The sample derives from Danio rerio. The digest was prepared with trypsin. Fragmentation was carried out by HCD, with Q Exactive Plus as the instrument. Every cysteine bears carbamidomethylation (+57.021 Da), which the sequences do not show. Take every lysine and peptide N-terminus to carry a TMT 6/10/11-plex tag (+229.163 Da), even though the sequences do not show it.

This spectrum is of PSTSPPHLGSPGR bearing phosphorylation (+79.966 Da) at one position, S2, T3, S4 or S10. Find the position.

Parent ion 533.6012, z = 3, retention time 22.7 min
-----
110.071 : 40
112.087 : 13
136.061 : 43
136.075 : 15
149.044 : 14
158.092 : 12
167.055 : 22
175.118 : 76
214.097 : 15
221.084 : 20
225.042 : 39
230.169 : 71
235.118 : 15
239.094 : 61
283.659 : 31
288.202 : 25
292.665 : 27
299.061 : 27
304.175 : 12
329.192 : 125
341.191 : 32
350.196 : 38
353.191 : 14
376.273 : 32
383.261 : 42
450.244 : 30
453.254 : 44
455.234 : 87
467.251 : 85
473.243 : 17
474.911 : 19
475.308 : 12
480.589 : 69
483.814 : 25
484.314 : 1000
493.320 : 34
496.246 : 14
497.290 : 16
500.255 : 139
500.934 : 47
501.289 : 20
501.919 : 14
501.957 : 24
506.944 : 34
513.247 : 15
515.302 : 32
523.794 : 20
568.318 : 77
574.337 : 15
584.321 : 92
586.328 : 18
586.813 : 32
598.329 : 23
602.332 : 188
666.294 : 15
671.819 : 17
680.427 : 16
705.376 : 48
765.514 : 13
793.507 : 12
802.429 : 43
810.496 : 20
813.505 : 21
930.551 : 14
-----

The modification resides on S10; written in full, PSTSPPHLGS[Phospho]PGR. Localization to S10 is in line with b7++ at 467.251, b8++ at 523.794 and b4 at 602.332; localization to S4 is not. Fits S10, not T3: b7++ at 467.251, b3 at 515.302 and b4 at 602.332. Looking at b7++ at 467.251, b3 at 515.302 and b4 at 602.332, the match is with S10, not with S2.

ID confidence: confident, 99%
Peak annotations: 175.12 (y1); 329.19 (y3); 666.29 (y6); 515.30 (b3); 602.33 (b4); 467.25 (b7++); 523.79 (b8++); 158.09 (y1-NH3); 455.23 (y5-H3PO4); 568.32 (y6-H3PO4); 705.38 (y7-H3PO4); 353.19 (y7-H3PO4++); 802.43 (y8-H3PO4); 450.24 (y9-H3PO4++); 497.29 (b3-H2O); 584.32 (b4-H2O); 586.81 (b10-H3PO4++); 574.34 (a4); 110.07 (imm H); 112.09 (imm R-NH3); 230.17 (whole tag)